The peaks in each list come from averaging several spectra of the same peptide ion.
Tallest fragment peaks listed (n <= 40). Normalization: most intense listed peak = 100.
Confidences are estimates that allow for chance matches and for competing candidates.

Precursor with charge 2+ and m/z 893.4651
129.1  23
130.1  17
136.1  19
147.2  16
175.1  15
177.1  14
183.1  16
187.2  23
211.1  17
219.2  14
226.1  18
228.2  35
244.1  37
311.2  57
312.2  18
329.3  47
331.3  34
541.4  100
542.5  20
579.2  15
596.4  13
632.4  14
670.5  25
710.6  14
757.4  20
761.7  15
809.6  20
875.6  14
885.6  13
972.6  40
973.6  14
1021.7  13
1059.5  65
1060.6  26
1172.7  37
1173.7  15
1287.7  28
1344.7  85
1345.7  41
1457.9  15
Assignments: y5+ 541.4 | y13+ 1344.7 | y10+ 1059.5 | b3-H2O+ 311.2 | b3+ 329.3 | y13+ 13C 1345.7 | y9+ 972.6 | y2+ 244.1 | y11+ 1172.7 | b2+ 228.2 | y3+ 331.3 | y12+ 1287.7 | y10+ 13C 1060.6 | y6+ 670.5 | y1-H2O+ 129.1 | y5+ 13C 542.5 | y7+ 757.4 | y2-H2O+ 226.1 | b2-NH3+ 211.1 | y1+ 147.2 | y11+ 13C 1173.7 | y14+ 1457.9 | y9+ 13C 973.6 | y8+ 885.6 | b6-H2O+ 596.4
First choice: LNTLGDLSSQSEPLSPK (99%)
Modifications: none | Chemical formula: C76H128N20O29 | Backbone bonds with an ion: 14 of 16

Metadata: In terms of species, the sample is from Zea mays. Peptides were fragmented with HCD. Expect fragment mass errors of up to 0.5 m/z.